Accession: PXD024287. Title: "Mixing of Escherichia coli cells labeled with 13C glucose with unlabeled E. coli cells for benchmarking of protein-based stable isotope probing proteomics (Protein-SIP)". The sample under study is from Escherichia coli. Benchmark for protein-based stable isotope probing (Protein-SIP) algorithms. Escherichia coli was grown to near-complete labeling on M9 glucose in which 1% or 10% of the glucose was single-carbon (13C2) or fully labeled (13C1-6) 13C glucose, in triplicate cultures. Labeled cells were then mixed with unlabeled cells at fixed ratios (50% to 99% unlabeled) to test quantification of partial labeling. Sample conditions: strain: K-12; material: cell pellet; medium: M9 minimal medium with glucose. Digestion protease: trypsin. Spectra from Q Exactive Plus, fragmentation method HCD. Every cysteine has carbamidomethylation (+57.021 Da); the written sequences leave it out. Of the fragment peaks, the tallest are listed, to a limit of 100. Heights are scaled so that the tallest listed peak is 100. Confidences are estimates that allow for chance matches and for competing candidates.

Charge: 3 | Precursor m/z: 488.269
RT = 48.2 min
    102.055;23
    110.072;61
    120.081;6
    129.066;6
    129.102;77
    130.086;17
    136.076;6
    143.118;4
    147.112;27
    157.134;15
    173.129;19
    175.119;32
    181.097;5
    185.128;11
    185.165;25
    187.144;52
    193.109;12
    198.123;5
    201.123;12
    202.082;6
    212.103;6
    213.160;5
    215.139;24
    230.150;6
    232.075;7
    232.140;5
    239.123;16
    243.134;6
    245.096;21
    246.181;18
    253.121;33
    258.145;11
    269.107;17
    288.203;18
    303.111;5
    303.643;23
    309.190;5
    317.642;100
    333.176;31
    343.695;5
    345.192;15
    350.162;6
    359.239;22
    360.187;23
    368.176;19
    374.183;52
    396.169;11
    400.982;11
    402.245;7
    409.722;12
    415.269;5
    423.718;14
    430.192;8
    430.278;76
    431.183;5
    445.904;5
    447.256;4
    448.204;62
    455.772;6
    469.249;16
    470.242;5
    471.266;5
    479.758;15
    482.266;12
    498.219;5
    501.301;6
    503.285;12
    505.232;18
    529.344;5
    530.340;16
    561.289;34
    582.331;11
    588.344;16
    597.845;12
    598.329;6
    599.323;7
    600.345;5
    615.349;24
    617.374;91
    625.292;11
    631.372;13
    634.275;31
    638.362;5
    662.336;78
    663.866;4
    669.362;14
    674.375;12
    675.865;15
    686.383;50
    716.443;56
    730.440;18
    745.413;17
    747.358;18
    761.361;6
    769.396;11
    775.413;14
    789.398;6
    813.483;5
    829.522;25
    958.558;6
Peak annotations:
y1 147.112
y4 530.340
y5 617.374
y5^2 309.190
y6 716.443
y7 829.522
y7^2 415.269
y8 958.558
y10^2 597.845
b2 269.107
b3 368.176
b4 505.232
b4^2 253.121
b5 634.275
b5^2 317.642
b6 747.358
b6^2 374.183
b7^2 423.718
y1-18 129.102
y1-17 130.086
y5-17 600.345
b3-18 350.162
parent-18^3 482.266
internal SNLR 471.266
immonium E 102.055
immonium H 110.072
Sequences that fit: {"HMVHELVSNLRK": "99%"}
Modifications: none | Formula: C63H107N21O17S | Theoretical neutral mass: 1461.7875 Da | Matched intensity: 40% | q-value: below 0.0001 | Neutral mass: 1461.785 Da
Further peaks fit a co-eluting peptide: LDGRPVMIIGHQK, charge 3, m/z 488.61; its peaks: y4 469.249, y5 582.331, b6 638.362, b7 769.396